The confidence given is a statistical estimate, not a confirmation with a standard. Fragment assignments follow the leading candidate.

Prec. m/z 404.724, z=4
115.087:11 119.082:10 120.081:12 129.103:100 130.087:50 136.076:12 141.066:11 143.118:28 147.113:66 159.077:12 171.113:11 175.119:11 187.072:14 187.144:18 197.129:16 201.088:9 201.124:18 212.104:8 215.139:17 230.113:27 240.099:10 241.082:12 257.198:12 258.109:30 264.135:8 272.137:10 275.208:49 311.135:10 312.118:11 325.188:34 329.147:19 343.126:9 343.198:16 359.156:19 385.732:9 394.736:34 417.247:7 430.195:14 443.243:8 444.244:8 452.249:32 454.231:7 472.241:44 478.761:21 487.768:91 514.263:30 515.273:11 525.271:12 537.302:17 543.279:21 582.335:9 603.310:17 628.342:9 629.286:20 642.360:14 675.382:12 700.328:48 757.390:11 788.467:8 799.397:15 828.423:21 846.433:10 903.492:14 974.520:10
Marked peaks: 147.11 y1; 275.21 y2; 675.38 y5; 788.47 y6; 394.74 y6 2+; 903.49 y7; 452.25 y7 2+; 974.52 y8; 487.77 y8 2+; 537.30 y9 2+; 215.14 b2; 343.20 b3; 472.24 b4; 543.28 b5; 129.10 y1-H2O; 130.09 y1-NH3; 257.20 y2-H2O; 385.73 y6-H2O 2+; 443.24 y7-H2O 2+; 478.76 y8-H2O 2+; 628.34 y11-H2O 2+; 197.13 b2-H2O; 325.19 b3-H2O; 454.23 b4-H2O; 525.27 b5-H2O; 187.14 a2; 444.24 a4; 143.12 int(AV-CO); 159.08 int(AD-CO); 171.11 int(AV); 187.07 int(AD); 201.09 int(EA); 212.10 int(TQ-H2O); 230.11 int(TQ); 240.10 int(QE-H2O); 258.11 int(QE); 272.14 int(RN[+0.9840]); 311.14 int(QEA-H2O); 329.15 int(QEA); 359.16 int(TQE); 430.20 int(TQEA); 514.26 int(DLER)
Hits:
1. LTQEAVADLERN[+0.9840]KK: 98%
Molecular formula: C68H118N20O25
Share of listed intensity explained: 76%
Order not fixed by the main ion series: L1-T2, E10-N12

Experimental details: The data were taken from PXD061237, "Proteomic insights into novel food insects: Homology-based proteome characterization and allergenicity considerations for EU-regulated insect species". Recorded for this sample: material: dried whole insect powder. Cleavage enzyme: trypsin. The data come from Q Exactive HF.